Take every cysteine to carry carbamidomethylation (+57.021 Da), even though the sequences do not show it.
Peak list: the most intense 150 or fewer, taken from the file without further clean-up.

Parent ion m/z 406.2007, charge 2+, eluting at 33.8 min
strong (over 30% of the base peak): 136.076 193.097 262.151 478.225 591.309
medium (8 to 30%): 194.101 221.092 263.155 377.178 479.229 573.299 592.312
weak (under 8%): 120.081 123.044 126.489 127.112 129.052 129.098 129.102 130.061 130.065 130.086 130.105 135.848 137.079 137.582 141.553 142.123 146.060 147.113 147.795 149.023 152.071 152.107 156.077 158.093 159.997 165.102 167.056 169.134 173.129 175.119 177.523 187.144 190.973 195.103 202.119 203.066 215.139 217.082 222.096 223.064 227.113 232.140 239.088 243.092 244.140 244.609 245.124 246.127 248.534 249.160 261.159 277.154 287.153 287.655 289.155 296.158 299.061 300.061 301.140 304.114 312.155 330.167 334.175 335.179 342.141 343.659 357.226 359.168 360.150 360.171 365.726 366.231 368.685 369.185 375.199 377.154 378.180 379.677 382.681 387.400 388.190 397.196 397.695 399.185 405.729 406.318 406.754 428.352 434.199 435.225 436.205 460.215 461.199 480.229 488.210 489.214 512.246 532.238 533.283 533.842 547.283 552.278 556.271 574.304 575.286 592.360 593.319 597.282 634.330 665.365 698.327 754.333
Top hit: GYLTDSR
Match confidence: very strong
Also possible: none close
PTMs: none | Elemental formula: C34H54N10O13 | Calculated mass: 810.3872 Da | Bonds covered: 5 of 6 | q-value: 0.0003 | Protein match: Agglutinin-like protein 3 (ALS3, Q59L12) | Residues: 182-188 | Protein's organism: Candida albicans | Observed mass: 810.387 Da | Order taken from the database: G1-Y2
Ion assignments: Imm-Y = 136.076; Imm-Y isotope = 137.079; y1-17 = 158.093; y1 = 175.119; internal-LT-28 = 187.144; a2 = 193.097; a2 isotope = 194.101; a2 2nd isotope = 195.103; internal-DS = 203.066; internal-LT = 215.139; internal-TD = 217.082; b2 = 221.092; b2 isotope = 222.096; y2-18 = 244.140; y2-17 = 245.124; y2-17 isotope = 246.127; internal-YL-28 = 249.160; y2 = 262.151; y2 isotope = 263.155; internal-YL = 277.154; y5-18^2 = 287.153; y5-18^2 isotope = 287.655; y5^2 = 296.158; internal-TDS = 304.114; internal-LTD-18 = 312.155; internal-LTD = 330.167; b3 = 334.175; b3 isotope = 335.179; y3-18 = 359.168; y3-17 = 360.150; y6-18^2 = 368.685; y6-18^2 isotope = 369.185; y3 = 377.178; y3 isotope = 378.180; prec-18^2 = 397.196; prec-18^2 isotope = 397.695; b4 = 435.225; y4-18 = 460.215; y4-17 = 461.199; y4 = 478.225; y4 isotope = 479.229; y4 2nd isotope = 480.229; b5-18 = 532.238; y5-18 = 573.299; y5-18 isotope = 574.304; y5 = 591.309; y5 isotope = 592.312; y5 2nd isotope = 593.319

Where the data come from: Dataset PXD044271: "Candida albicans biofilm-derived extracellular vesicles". The sample derives from Candida albicans. Conditions of this sample: strain: SC5314; material: biofilm-derived extracellular vesicles; medium: RPMI 1640 with HEPES; time: 48 h biofilm growth. Enzymatic digestion was performed using trypsin. Instrument = Q Exactive HF.